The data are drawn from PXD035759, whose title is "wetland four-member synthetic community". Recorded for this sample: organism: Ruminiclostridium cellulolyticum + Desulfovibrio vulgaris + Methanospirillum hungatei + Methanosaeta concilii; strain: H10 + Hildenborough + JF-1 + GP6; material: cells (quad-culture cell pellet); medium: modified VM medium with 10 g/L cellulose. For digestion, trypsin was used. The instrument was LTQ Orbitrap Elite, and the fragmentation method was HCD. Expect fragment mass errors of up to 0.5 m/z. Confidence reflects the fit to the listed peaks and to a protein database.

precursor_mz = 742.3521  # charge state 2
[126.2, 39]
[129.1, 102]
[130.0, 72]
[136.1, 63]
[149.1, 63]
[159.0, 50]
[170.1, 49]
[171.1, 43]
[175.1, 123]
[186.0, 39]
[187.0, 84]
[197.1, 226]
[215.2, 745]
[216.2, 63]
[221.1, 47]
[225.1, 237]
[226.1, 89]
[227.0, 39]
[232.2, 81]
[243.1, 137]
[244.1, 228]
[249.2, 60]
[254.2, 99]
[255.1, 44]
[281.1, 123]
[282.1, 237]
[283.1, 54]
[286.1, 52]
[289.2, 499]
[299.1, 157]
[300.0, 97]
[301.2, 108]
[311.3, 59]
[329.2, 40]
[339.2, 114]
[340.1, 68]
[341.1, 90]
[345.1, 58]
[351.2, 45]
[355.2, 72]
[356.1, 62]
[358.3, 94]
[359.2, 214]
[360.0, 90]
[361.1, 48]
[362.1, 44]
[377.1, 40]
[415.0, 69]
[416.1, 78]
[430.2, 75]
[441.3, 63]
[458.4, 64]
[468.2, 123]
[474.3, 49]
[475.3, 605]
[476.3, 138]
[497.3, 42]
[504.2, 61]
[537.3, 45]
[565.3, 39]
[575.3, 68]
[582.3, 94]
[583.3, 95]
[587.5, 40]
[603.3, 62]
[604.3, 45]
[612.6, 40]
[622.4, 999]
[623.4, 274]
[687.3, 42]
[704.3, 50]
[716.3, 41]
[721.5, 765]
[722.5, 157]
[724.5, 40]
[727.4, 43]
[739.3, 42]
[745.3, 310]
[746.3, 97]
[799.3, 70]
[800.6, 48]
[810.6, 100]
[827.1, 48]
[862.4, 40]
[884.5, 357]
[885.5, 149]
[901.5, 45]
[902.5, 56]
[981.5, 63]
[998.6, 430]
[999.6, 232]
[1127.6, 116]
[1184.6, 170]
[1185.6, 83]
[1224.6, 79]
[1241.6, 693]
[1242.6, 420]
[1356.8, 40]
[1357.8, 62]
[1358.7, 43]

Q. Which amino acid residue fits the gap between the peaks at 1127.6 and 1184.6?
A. The match is glycine (G): gap 57.0, residue mass 57.0.

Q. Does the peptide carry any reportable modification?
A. No, there is none to report.

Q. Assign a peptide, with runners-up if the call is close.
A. ELGGENYVFWGGR, near certain, 99%

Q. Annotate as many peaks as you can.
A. 136.1 -> immonium Y | 175.1 -> y1 | 215.2 -> a2 | 225.1 -> b2-H2O | 232.2 -> y2 | 243.1 -> b2 | 282.1 -> b3-H2O | 289.2 -> y3 | 329.2 -> a4 | 339.2 -> b4-H2O | 468.2 -> b5-H2O | 475.3 -> y4 | 476.3 -> y4 isotope | 582.3 -> b6-H2O | 583.3 -> b6-NH3 | 622.4 -> y5 | 623.4 -> y5 isotope | 721.5 -> y6 | 722.5 -> y6 isotope | 745.3 -> b7-H2O | 862.4 -> b8 | 884.5 -> y7 | 885.5 -> y7 isotope | 998.6 -> y8 | 999.6 -> y8 isotope | 1127.6 -> y9 | 1184.6 -> y10 | 1185.6 -> y10 isotope | 1241.6 -> y11 | 1242.6 -> y11 isotope

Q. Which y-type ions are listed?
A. y1, y2, y3, y4, y5, y6, y7, y8, y9, y10 and y11.

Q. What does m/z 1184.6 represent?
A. That peak, m/z 1184.6, is y10: the last 10 residues (GENYVFWGGR), charge 1+.

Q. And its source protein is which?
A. Xylose isomerase (xylA, B8I1T2, Ruminiclostridium cellulolyticum), residues 179 to 191.